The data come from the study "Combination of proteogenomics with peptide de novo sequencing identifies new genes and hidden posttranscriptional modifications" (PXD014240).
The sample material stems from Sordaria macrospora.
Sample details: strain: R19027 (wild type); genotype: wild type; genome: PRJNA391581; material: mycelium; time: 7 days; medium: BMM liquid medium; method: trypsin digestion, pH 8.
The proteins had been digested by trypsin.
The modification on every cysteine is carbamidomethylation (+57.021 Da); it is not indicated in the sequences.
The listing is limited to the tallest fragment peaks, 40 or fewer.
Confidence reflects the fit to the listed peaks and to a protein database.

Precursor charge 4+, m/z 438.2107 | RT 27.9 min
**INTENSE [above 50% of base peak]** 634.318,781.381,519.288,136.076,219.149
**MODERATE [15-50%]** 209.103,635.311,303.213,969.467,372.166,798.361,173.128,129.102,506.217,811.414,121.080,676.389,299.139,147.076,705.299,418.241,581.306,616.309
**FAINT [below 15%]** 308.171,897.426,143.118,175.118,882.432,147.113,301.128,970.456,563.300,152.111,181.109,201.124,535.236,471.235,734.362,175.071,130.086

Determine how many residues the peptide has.
Its length is 14 residues.

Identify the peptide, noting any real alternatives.
FVAHYYSTFDTDRK (confident)

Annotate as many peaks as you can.
634.318: y5, 781.381: b6, 519.288: y4, 136.076: immonium Y, 219.149: a2, 209.103: AH internal, 303.213: y2, 969.467: y8, 372.166: AHY internal, 129.102: y1-H2O, 418.241: y3, 616.309: y5-H2O, 308.171: VAH internal, 882.432: y7, 147.113: y1, 301.128: HY internal, 152.111: y2²⁺, 181.109: AH-CO internal, 535.236: b13³⁺, 471.235: VAHY internal, 130.086: y1-NH3